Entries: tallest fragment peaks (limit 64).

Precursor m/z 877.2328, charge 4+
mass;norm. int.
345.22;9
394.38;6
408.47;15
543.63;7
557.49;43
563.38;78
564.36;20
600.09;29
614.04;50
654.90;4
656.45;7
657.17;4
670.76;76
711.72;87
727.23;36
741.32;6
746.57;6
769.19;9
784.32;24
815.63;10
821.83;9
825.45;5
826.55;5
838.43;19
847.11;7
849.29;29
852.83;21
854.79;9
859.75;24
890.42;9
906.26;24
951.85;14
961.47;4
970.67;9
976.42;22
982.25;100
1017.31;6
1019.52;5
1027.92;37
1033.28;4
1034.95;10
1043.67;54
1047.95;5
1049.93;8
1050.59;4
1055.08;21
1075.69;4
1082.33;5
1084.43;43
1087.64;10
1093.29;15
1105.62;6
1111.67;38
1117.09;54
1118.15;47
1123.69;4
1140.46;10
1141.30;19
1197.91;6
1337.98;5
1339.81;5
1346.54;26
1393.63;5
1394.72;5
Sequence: (tmt)-DLK(tmt)PSNILINENC(cam)DLK(tmt)IC(cam)DFGLAR (prob. 0.99)
Modifications: a TMT 6/10/11-plex tag on the N-terminus, a TMT 6/10/11-plex tag on K3, carbamidomethylation on C13, a TMT 6/10/11-plex tag on K16 and carbamidomethylation on C18 | Molecular formula: C145[13C]12H260N37[15N]3O45S2 | Error: -0.6 ppm | Bonds covered: 18 of 23 | From protein: Mitogen-activated protein kinase HOG1 (HOG1, P32485) | Measured neutral mass: 3504.902 Da | Order not fixed by the main ion series: L2-K3, P4-N6, C18-D19, F20-G21
Peak labels:
345.22 b1
408.47 b3++
557.49 b6++
563.38 y5
564.36 y5 isotope
614.04 b7++
654.90 y9++
670.76 b8++
711.72 y10++
727.23 b9++
769.19 y11++
784.32 b10++
815.63 b3
838.43 y7
849.29 y12++
852.83 b16+++
890.42 b17+++
906.26 y13++
961.47 y14-H2O++
970.67 y14++
982.25 b19+++
1027.92 y15++
1049.93 b21+++
1084.43 y16++
1087.64 b22+++
1111.67 b23+++
1140.46 y17++
1339.81 b8
1346.54 y21++

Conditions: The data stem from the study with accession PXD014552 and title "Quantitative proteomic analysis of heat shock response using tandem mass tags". The biological source of the sample is Saccharomyces cerevisiae. Reduction (TCEP), alkylation (iodoacetamide), chloroform-methanol cleanup, trypsin digestion, Sep-Pak desalting, TMT 2-plex labelling, basic-pH C18 fractionation into super-fractions, nano-LC C18 on Orbitrap Fusion/Lumos with CID MS2 ion trap and SPS-HCD MS3 (multinotch). The sample: run type: fraction series; method: TMT 2-plex, multinotch SPS-MS3, Orbitrap Fusion; fraction: super-fraction 12. Fragment masses are of low resolution, good to about 0.5 m/z.